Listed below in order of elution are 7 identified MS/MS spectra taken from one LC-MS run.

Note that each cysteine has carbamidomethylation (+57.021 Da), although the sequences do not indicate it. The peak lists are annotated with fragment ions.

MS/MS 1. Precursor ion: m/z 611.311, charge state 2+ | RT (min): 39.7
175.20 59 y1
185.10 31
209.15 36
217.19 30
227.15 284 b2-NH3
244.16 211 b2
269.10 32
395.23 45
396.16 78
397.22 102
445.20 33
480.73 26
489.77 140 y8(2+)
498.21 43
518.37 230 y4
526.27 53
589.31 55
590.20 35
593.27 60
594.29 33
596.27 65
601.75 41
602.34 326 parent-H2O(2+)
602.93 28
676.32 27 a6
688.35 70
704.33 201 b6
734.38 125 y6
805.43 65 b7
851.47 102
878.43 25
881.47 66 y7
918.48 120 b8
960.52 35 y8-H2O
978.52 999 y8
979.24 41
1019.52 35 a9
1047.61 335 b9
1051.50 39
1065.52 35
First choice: SRPFSETLER, 99%

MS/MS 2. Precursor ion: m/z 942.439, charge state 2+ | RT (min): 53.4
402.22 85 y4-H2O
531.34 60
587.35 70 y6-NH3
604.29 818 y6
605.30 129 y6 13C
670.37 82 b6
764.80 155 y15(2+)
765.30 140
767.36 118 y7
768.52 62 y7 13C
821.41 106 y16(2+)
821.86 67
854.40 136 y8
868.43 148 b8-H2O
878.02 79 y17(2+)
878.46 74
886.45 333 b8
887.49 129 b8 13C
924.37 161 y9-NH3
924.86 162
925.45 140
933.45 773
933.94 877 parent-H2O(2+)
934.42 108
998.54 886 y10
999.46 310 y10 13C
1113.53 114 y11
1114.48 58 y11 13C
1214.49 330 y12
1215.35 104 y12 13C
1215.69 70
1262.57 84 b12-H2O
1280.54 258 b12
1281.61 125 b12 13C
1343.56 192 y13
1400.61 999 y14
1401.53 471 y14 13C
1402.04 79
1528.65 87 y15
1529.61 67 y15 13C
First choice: ELLKGETDGSSYPSGGMR, 99%

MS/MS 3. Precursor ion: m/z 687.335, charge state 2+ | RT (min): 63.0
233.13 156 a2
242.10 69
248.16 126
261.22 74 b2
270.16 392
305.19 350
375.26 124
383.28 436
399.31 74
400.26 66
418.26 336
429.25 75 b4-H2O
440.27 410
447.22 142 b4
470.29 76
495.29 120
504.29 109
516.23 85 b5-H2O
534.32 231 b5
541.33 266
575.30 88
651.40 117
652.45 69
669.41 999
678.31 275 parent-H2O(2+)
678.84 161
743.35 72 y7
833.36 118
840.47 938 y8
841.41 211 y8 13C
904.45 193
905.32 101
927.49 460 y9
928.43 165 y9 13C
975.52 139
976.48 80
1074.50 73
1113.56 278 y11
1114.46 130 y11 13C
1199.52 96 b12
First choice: FLGESPPDEAGVR, 90%

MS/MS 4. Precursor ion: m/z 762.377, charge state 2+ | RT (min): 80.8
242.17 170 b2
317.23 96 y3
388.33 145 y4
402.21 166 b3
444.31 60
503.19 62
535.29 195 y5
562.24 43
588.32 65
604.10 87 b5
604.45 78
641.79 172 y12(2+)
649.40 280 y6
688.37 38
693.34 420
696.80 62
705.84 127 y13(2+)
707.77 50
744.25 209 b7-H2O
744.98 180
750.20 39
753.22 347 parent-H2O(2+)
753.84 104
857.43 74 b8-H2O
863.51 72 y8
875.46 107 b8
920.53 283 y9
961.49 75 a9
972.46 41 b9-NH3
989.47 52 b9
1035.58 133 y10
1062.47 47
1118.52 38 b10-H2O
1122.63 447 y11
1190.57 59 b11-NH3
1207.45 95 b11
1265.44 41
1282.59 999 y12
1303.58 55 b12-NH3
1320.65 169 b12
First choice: IQCSDGTLNFALGK, 99%

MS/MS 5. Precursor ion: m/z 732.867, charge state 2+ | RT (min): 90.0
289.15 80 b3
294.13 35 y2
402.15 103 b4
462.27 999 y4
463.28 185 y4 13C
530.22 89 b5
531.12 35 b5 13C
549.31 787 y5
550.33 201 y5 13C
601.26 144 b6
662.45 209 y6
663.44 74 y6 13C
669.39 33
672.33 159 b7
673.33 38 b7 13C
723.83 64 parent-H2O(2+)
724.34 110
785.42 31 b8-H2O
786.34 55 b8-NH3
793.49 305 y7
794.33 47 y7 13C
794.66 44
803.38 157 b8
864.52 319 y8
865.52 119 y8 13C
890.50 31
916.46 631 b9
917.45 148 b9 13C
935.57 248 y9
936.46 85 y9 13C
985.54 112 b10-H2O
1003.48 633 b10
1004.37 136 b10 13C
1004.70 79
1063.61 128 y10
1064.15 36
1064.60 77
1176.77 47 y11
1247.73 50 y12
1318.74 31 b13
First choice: GCALQAAMLSPAFK, 99%

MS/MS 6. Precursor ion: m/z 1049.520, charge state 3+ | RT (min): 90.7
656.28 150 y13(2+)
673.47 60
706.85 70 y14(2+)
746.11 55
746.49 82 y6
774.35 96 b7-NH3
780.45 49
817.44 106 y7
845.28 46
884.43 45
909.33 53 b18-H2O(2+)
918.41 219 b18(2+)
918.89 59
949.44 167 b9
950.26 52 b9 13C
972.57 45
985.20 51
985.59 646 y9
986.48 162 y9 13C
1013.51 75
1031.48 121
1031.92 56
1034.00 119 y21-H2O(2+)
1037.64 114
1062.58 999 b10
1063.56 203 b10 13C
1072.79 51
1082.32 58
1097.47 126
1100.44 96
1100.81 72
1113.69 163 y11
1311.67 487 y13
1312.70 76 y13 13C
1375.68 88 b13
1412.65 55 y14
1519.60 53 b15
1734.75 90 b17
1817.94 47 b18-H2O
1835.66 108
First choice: (+42.01)-AALLNEHSALPTDSGSQTPTGAPAATEQQLK, 90%

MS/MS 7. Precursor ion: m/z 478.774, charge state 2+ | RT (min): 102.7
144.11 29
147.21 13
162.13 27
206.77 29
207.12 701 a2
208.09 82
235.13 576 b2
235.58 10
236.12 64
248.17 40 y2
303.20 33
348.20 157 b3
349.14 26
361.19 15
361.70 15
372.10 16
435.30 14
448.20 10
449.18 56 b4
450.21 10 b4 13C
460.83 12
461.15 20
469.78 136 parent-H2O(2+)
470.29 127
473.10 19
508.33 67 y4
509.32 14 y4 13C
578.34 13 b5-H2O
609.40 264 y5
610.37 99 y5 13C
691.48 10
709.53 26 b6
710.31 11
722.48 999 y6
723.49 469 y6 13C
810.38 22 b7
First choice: SFLTFLTK, 99%

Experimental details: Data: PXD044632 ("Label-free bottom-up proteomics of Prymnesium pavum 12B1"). Species of origin: Prymnesium parvum. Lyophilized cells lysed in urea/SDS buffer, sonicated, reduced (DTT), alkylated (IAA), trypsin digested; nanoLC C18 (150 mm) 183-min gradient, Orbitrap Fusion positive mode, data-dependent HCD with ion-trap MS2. The sample: strain: 12B1; material: lyophilized cell pellet; extract: tryptic peptides (urea/SDS lysate). The sample was digested using trypsin. Tandem mass spectra were obtained on Orbitrap Fusion by means of CID fragmentation. The fragment scans are low resolution (about ±0.5 m/z).